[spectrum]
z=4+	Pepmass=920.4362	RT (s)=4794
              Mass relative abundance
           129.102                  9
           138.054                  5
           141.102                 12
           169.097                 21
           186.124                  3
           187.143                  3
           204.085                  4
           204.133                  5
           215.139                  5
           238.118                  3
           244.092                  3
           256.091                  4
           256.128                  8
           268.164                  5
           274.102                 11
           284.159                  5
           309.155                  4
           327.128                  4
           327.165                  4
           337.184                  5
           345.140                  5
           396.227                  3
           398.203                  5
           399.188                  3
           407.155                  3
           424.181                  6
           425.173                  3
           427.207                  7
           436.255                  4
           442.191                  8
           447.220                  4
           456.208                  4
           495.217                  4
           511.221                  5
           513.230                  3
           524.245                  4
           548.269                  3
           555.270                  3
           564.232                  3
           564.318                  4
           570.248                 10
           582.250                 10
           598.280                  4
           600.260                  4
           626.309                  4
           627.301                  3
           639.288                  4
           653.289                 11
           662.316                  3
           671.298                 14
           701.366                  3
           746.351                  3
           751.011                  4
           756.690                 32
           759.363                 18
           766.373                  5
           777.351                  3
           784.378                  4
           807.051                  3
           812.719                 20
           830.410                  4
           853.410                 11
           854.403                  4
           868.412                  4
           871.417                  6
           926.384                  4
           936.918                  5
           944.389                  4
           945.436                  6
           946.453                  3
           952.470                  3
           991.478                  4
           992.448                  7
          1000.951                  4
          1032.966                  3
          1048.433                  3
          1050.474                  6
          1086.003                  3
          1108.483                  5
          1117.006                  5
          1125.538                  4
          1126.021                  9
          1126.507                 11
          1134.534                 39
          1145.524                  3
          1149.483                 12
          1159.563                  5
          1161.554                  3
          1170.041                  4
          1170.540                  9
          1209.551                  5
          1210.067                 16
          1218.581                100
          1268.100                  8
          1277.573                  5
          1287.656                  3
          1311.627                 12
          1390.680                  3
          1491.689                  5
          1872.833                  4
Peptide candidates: {"GDTPASAAGDTLSVPAPAVQHEDTIKTEC[+57.0215]PNTNEGK": "very strong"}
Modifications: carbamidomethylation on C29
Elemental formula: C152H244N44O60S
Theoretical neutral mass: 3677.7115 Da
Mass error: +1.1 ppm
Explained intensity: 77%
Bond coverage: 24 of 35
Marked peaks: y22^2+ 1218.581, y20^2+ 1134.534, y20^3+ 756.690, PA internal 169.097, y22^3+ 812.719, y7 759.363, y22-NH3^2+ 1210.067, b8 671.298, PA-CO internal 141.102, y10 1149.483, y24^2+ 1311.627, b8-H2O 653.289, b13-H2O 1126.507, b3 274.102, b7-H2O 582.250, y20-NH3^2+ 1126.021, y21^2+ 13C 1170.540, y1-H2O 129.102, b5 442.191, PAS internal 256.128, y23^2+ 1268.100, y17-NH3^2+ 992.448, y18^2+ 1050.474, b5-H2O 424.181, b6-H2O 511.221, PAPA internal 337.184, y2 204.133, y16^2+ 936.918, y13 1491.689, SVP internal 284.159, y22-H2O^2+ 1209.551, TL internal 215.139, y11 1277.573, VPA internal 268.164, PASAA internal 398.203, TNE internal 345.140, y16 1872.833, b11-H2O 926.384, y21^2+ 1170.041, y17^2+ 1000.951, PAPAV internal 436.255, b7 600.260, y11^2+ 639.288, PASA internal 327.165, TNE-H2O internal 327.128, b3-H2O 256.091, y20-H2O^2+ 1125.538, y4 447.220, b11 944.389, PAS-H2O internal 238.118, y9 1048.433, y21-NH3^2+ 1161.554, y5 548.269, y12 1390.680, NE internal 244.092, y2-H2O 186.124, y6 662.316, TL-CO internal 187.143, y13^2+ 746.351, y19^2+ 1086.003

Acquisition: Sample species: Mus musculus. Sample details: genotype: wild type; material: kidney; extract: integral membrane fraction (carbonate-extracted); time: adult. Proteolysis was carried out with trypsin.